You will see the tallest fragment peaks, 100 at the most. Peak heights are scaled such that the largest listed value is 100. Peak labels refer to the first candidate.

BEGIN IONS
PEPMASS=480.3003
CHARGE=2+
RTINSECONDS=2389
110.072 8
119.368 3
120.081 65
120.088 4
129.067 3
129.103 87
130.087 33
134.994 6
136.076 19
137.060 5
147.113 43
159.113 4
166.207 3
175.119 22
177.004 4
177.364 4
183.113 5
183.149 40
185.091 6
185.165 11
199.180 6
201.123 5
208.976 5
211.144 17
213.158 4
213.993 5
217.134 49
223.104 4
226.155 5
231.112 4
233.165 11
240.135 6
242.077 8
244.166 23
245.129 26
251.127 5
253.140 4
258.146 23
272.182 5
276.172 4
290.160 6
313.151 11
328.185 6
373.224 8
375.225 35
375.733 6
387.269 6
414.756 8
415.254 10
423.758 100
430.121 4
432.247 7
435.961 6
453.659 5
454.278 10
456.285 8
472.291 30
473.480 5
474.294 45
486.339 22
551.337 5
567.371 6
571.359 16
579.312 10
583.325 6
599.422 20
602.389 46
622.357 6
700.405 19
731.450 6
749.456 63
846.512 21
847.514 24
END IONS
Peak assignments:
ion	m/z
y1+ +K	147.113
y3+ +VE	375.225
y4+ +V	474.294
y5+ +K	602.389
y6+ +F	749.456
y7+ +P	846.512
y7++	423.758
b2+ +LP	211.144
y1-H2O+	129.103
y1-NH3+	130.087
y2-H2O+	258.146
y4-H2O+	456.285
y6-H2O+	731.450
y7-H2O++	414.756
b5-H2O+	567.371
a2+	183.149
int(PF-CO)	217.134
int(PF)	245.129
int(FK)	276.172
int(VVE)	328.185
int(PFK)	373.224
int(PFKV)	472.291
int(PFKVV)	571.359
int(PFKVVE)	700.405
immonium F	120.081
Match: LPFKVVEK [99%]
Chemical formula: C47H78N10O11
Share of listed intensity explained: 68%
Protein match: Endoplasmic reticulum chaperone BiP (HSPA5, P11021)
Protein positions: 115-122
Organism: Homo sapiens
Neutral mass: 958.586 Da

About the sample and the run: This sample is of Homo sapiens origin. Precursor fragmentation: HCD.